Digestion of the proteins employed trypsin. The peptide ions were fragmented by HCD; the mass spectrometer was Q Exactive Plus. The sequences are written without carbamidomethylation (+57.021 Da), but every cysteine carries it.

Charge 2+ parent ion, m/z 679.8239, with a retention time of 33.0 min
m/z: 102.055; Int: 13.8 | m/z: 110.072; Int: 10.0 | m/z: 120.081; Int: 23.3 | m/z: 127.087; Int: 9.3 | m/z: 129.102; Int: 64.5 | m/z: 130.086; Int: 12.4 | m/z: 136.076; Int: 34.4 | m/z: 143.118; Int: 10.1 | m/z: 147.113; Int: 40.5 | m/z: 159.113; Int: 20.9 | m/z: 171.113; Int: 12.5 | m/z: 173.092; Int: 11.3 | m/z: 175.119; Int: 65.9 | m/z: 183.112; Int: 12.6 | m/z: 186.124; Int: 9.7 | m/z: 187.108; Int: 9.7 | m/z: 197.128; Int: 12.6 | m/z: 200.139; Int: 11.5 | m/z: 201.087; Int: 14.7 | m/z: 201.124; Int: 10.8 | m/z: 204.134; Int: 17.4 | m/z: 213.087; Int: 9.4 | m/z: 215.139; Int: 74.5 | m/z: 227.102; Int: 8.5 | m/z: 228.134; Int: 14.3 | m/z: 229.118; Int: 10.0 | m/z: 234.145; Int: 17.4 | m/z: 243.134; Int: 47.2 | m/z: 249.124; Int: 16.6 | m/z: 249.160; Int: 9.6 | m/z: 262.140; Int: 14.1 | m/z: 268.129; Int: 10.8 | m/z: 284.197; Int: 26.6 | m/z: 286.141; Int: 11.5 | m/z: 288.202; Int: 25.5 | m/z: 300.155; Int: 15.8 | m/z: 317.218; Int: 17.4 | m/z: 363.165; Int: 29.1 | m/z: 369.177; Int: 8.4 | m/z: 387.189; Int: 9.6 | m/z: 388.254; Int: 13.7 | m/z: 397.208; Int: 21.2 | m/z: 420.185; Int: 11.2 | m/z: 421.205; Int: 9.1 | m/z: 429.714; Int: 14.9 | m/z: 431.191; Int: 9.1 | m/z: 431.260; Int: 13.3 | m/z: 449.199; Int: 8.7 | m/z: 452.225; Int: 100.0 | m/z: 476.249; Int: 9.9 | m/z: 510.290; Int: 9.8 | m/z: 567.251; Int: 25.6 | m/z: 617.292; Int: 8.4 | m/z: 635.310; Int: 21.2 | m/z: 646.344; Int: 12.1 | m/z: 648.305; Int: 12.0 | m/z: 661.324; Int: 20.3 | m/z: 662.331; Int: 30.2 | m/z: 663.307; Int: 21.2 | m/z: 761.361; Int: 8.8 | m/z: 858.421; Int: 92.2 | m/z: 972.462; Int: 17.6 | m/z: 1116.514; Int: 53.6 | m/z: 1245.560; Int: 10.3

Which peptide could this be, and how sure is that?
IEGSNPDQ[Deamidated]EAGIK
Conf.: fairly high, 95%

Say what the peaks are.
imm E 102.055, y1-H2O 129.102, y1-NH3 130.086, y1 147.113, a2 215.139, b2 243.134, b3 300.155, y3 317.218, b4-H2O 369.177, b4 387.189, y4 388.254, y8²⁺ 429.714, y6 646.344, y7 761.361, y8 858.421, y9 972.462, y11 1116.514, y12 1245.560

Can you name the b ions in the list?
b2, b3 and b4.

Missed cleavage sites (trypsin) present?
Count: 0.

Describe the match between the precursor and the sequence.
The mass error is -2.1 ppm, as the calculated m/z is 679.8253.